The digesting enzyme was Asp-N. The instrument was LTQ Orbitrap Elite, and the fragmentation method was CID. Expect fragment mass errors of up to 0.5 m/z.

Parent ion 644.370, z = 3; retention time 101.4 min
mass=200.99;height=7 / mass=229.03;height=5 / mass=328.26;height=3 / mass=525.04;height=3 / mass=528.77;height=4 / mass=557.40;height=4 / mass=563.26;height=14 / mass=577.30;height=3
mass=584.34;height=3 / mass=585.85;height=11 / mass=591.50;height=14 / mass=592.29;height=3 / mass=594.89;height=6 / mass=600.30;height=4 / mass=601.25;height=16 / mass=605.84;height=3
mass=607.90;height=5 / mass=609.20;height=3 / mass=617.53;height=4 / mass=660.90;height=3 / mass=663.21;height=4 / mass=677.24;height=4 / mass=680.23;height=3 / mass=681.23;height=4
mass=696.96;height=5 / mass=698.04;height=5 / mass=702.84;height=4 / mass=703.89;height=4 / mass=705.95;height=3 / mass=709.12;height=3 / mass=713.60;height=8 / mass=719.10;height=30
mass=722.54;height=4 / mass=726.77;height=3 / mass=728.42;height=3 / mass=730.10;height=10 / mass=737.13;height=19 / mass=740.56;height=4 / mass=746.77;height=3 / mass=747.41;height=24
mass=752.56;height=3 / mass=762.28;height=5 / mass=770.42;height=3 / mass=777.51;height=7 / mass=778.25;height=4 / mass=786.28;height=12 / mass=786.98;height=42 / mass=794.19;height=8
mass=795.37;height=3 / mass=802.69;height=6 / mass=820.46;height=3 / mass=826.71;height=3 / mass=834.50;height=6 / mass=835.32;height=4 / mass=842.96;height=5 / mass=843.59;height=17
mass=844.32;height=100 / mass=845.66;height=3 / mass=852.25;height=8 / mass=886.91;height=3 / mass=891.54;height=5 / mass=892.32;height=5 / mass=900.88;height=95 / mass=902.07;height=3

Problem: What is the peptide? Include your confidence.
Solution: DLVNDTKKRLIEFNLL
Posterior probability: 99%

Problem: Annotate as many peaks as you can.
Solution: 229.03 b2 | 328.26 b3 | 557.40 b5 | 786.28 b7 | 786.98 b13²⁺ | 844.32 b14²⁺ | 563.26 b14³⁺ | 900.88 b15²⁺

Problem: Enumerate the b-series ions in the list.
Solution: b2, b3, b5, b7, b13, b14 and b15.

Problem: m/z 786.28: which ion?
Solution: The annotation at m/z 786.28 is b7, which stands for the first 7 residues (DLVNDTK), charge 1+.

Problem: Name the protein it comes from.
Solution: Putative D-lactate dehydrogenase C713.03, mitochondrial (SPBC713.03, Q9C1X2), residues 412 to 427.

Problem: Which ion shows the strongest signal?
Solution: What appears at m/z 844.32 is b14²⁺, namely the first 14 residues (DLVNDTKKRLIEFN), charge 2+.